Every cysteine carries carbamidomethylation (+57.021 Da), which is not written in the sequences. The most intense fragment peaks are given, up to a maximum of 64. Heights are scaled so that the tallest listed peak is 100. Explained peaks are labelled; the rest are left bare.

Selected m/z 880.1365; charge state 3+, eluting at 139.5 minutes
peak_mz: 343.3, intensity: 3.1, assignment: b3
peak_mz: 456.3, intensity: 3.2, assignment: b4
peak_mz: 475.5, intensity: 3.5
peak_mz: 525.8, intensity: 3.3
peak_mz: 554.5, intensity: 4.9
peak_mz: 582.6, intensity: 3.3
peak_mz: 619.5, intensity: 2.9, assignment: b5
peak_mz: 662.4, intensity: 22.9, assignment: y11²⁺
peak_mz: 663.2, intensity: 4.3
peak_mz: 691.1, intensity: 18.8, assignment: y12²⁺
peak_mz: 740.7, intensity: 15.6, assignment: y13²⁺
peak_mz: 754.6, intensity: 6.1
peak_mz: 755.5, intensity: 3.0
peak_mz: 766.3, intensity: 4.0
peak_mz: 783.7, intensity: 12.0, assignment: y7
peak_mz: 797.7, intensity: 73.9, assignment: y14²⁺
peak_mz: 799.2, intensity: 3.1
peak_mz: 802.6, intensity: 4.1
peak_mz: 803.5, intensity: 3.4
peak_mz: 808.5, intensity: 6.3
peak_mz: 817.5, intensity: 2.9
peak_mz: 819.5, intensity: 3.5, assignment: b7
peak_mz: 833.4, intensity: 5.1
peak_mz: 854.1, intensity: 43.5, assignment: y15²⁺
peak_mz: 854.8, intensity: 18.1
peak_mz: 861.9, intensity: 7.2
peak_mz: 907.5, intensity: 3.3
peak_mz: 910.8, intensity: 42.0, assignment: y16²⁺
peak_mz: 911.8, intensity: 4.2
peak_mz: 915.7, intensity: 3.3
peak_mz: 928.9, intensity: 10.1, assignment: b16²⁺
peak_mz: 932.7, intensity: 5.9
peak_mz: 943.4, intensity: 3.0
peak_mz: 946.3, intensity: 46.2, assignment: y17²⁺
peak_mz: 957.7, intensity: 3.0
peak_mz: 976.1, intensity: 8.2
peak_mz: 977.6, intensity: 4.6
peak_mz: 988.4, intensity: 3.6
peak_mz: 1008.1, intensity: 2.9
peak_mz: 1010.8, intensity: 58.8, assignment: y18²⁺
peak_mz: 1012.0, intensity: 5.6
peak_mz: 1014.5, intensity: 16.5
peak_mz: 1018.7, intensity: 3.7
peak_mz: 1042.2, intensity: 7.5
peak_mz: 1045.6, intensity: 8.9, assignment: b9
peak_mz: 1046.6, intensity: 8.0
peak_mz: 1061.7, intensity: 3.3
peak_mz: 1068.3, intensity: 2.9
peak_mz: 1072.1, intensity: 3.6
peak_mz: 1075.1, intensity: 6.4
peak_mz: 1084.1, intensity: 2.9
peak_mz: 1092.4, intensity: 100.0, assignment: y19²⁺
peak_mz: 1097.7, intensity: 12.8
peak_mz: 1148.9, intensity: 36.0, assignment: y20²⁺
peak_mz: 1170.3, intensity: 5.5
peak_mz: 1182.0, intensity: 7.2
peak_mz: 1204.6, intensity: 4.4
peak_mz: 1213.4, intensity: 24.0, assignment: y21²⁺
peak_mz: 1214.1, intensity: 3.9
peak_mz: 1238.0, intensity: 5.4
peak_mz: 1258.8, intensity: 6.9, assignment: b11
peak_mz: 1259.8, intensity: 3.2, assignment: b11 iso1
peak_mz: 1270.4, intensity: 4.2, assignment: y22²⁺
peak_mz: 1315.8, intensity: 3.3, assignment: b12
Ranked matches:
  VNELYEALLNVGCITR(+10)PFPTGVR(+10) [0.99]
Formula: C105[13C]12H188N24[15N]8O34S
Theoretical neutral mass: 2637.3852 Da
Bonds covered: 13 of 22
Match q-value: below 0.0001
Organism: Staphylococcus aureus
Order not fixed by the main ion series: C13-R16, P17-R23

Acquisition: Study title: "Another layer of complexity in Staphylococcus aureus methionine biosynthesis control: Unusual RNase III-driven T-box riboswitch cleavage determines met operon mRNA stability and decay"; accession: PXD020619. Taxonomy: Staphylococcus aureus subsp. aureus str. Newman. Proteolytic enzyme: trypsin. The experiment used CID for fragmentation. Fragment tolerance: 0.5 m/z.